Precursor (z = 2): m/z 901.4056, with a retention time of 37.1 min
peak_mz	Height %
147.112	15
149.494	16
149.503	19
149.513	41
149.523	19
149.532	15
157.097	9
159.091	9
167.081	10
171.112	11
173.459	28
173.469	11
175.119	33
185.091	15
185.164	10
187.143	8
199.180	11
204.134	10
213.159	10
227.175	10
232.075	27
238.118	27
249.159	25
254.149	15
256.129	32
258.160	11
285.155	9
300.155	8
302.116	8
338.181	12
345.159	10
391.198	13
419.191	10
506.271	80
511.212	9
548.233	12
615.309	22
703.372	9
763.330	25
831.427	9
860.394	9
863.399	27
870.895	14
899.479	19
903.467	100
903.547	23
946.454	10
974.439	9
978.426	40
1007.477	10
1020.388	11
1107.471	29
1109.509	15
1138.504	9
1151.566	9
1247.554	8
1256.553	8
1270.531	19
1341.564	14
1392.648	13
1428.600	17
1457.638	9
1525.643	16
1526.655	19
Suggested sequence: YLPSAYEN(+0.98)GANDPYAR
How sure: high, 98%
Mods: deamidation on N8
Share of listed intensity explained: 37%
Bond coverage: 9 of 15
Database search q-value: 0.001
Measured neutral mass: 1800.797 Da
Order not shown by the fragments: Y1-L2, G9-D12, P13-A15
Interpreted peaks: 175.119: y1, 238.118: int(PSA-H2O), 249.159: a2, 256.129: int(PSA), 419.191: int(PSAY), 506.271: y4, 548.233: int(PSAYE), 763.330: y14++, 863.399: y8, 978.426: y9, 1107.471: y10, 1270.531: y11, 1341.564: y12, 1428.600: y13, 1525.643: y14, 1526.655: y14 iso1

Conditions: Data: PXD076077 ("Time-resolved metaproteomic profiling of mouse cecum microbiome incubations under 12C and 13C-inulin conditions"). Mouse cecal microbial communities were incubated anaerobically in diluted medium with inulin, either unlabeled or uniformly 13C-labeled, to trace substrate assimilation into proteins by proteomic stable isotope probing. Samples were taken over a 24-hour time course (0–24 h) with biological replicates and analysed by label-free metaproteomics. The enzyme used for digestion was trypsin. Mass spectrometer: Orbitrap Fusion. Fragmentation method: HCD.